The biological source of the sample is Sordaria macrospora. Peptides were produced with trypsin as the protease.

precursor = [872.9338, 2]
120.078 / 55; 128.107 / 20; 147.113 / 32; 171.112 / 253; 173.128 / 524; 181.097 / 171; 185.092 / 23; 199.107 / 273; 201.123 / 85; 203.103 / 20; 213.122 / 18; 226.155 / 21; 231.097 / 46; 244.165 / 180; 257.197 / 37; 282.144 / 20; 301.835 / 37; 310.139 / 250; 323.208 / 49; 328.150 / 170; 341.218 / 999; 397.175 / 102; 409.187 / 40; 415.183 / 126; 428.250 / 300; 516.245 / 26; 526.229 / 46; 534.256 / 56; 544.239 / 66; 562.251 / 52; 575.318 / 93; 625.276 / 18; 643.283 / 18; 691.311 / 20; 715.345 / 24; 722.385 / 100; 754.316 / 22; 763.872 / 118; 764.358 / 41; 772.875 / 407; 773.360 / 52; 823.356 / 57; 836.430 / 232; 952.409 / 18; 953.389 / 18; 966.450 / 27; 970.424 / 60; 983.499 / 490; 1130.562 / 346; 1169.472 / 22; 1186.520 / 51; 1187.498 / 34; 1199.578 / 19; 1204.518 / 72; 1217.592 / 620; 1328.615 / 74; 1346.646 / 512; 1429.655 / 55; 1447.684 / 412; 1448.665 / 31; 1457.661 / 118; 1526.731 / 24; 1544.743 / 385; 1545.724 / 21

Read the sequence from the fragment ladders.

Neutral mass 1743.853 Da (precursor m/z 872.9338, 2+).

y ions, from the C-terminus, starting at water plus a proton (19.018):
y1 147.113: +128.095 = K
y2 244.165: +97.052 = P
y3 341.218: +97.053 = P
y4 428.250: +87.032 = S
y5 575.318: +147.068 = F
y6 722.385: +147.067 = F
y7 836.430: +114.045 = N
y8 983.499: +147.069 = F
y9 1130.562: +147.063 = F
y10 1217.592: +87.030 = S
y11 1346.646: +129.054 = E
y12 1447.684: +101.038 = T
y13 1544.743: +97.059 = P
Beyond the last y ion, up to the whole peptide (MH+): 200.12 = a gap that may be L/I + S, or T + V (this step gives no order)

Partial sequence: <gap 200.12>PTESFFNFFSPPK.

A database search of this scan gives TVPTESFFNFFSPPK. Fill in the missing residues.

Gap 200.12 -> TV (200.116)
Peptide mass: 1743.851 Da (calculated).

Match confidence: 99%
Labelled peaks: y1 at 147.113, internal-PT-CO at 171.112, a2 at 173.128, internal-PT-H2O at 181.097, internal-SP at 185.092, internal-PT at 199.107, b2 at 201.123, internal-TE-CO at 203.103, y2-H2O at 226.155, internal-TE at 231.097, y2 at 244.165, internal-SPP at 282.144, internal-PTE-H2O at 310.139, y3-H2O at 323.208, internal-PTE at 328.150, y3 at 341.218, internal-FFN at 409.187, internal-PTES at 415.183, y4 at 428.250, internal-PTESF at 562.251, y5 at 575.318, y12-H2O 2+ at 715.345, y6 at 722.385, y13-H2O 2+ at 763.872, y13-NH3 2+ at 764.358, y13 2+ at 772.875, y7 at 836.430, y8 at 983.499, y9 at 1130.562, y10-H2O at 1199.578, y10 at 1217.592, y11 at 1346.646, y12 at 1447.684, y13-H2O at 1526.731, y13 at 1544.743